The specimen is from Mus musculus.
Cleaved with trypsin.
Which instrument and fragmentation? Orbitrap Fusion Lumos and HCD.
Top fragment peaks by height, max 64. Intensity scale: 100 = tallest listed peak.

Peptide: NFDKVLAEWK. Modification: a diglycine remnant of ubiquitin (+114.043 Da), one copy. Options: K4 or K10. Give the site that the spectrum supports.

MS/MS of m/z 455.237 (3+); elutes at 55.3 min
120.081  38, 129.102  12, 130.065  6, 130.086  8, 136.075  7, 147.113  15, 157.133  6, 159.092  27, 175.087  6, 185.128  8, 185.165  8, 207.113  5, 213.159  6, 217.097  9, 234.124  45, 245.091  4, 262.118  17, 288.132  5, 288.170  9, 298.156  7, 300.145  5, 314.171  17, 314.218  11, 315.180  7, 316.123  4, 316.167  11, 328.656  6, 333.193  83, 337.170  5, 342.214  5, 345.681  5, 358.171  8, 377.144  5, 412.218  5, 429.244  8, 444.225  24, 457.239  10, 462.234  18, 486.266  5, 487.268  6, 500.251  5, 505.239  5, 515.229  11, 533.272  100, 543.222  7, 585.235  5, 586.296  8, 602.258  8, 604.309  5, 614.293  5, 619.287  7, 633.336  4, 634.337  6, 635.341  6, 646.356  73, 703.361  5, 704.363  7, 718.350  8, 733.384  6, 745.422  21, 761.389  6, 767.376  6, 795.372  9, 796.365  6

The fragment evidence, y2 at 333.193, y4 at 533.272 and y5 at 646.356, agrees with K4 but not with K10. The modification is on K4: NFDK[+114.0429]VLAEWK.

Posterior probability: 99%
Annotation: 147.11 (y1); 333.19 (y2); 462.23 (y3); 533.27 (y4); 646.36 (y5); 745.42 (y6); 262.12 (b2); 377.14 (b3); 619.29 (b4); 718.35 (b5); 129.10 (y1-H2O); 130.09 (y1-NH3); 315.18 (y2-H2O); 316.17 (y2-NH3); 444.23 (y3-H2O); 245.09 (b2-NH3); 602.26 (b4-NH3); 234.12 (a2); 157.13 (int. LA-CO); 185.13 (int. LA); 185.17 (int. VL-CO); 213.16 (int. VL); 314.17 (int. LAE); 314.22 (int. K[+114.0429]V-CO); 342.21 (int. K[+114.0429]V); 358.17 (int. DK[+114.0429]); 457.24 (int. DK[+114.0429]V); 500.25 (int. LAEW); 505.24 (int. FDK[+114.0429]); 604.31 (int. FDK[+114.0429]V); 120.08 (imm. F); 159.09 (imm. W)